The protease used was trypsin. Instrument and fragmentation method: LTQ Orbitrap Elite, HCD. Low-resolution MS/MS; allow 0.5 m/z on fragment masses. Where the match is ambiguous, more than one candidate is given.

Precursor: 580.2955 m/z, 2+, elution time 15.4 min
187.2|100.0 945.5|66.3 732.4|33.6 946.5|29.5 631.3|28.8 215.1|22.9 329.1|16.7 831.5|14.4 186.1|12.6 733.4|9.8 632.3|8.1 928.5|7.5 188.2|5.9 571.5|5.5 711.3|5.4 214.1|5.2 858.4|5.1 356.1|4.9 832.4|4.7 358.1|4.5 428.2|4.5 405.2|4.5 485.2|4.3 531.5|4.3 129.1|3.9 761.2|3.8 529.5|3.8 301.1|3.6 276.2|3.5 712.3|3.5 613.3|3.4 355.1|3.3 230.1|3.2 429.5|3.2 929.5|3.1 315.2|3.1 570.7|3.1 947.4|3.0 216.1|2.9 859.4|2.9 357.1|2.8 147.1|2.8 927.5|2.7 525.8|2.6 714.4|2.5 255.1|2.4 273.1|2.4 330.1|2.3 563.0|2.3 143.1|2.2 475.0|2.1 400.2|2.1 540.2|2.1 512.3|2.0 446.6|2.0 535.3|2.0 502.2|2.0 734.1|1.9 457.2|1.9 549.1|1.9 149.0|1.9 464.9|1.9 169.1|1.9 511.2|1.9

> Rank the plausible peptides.
TINVTPEEEK
Conf.: 99%

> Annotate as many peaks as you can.
y1 (147.1) | y2 (276.2) | y3 (405.2) | y5 (631.3) | y6 (732.4) | y7 (831.5) | y8 (945.5) | b2 (215.1) | b3 (329.1) | b4 (428.2) | y1-H2O (129.1) | y5-H2O (613.3) | y6-H2O (714.4) | y8-H2O (927.5) | y8-NH3 (928.5) | b5-NH3 (512.3) | a2 (187.2) | a3 (301.1) | a4 (400.2) | y5 M+1 (632.3) | y6 M+1 (733.4) | y7 M+1 (832.4) | y8-NH3 M+1 (929.5) | y8 M+1 (946.5)

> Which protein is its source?
Rqc2 homolog RqcH (rqcH, B8I3G9, Ruminiclostridium cellulolyticum), residues 570 to 579.

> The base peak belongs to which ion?
The peak at m/z 187.2 is the ion a2, which here means the first 2 residues (TI), charge 1+, minus CO.